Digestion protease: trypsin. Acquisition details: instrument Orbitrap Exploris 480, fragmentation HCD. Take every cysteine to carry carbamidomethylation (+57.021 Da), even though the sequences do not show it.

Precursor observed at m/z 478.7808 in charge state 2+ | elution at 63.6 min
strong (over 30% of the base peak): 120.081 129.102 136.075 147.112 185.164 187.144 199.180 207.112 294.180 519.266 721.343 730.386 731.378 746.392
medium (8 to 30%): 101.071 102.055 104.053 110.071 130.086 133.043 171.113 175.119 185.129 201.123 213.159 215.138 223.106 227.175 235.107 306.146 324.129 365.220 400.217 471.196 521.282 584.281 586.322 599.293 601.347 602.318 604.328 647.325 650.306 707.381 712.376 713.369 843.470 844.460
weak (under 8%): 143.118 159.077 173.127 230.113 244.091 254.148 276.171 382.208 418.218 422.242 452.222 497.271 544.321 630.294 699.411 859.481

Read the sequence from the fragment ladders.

Since the precursor at m/z 478.7808 has charge 2+, its neutral mass is 955.547 Da.

From the C-terminus, the y series, with water plus one proton (19.018) as its origin:
y1 147.112: +128.094 = K
y 544.321: +397.209 = residues left unassigned
y 601.347: +57.026 = G
y 730.386: +129.039 = E
y 843.470: +113.084 = L/I
Gap from the last y ion to MH+: 113.08 = L/I

Together the steps give LLEG[397.209]K, with each open stretch written as its mass. Each L may be isoleucine.

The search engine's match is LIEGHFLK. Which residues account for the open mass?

397.209 = HFL (calculated 397.211)
The whole peptide comes to 955.549 Da, against 955.547 measured.

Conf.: good, 90%
Other possibilities: LIEGHLFK, speculative, 5%
Fragment annotation for the first candidate: immonium E at 102.055, immonium H at 110.071, immonium F at 120.081, y1-18 at 129.102, y1-17 at 130.086, y1 at 147.112, a2 at 199.180, b2 at 227.175, int(EGH) at 324.129, y7^2 at 422.242, int(EGHF) at 471.196, y4 at 544.321, y5 at 601.347, y6-18 at 712.376, y6 at 730.386, y7 at 843.470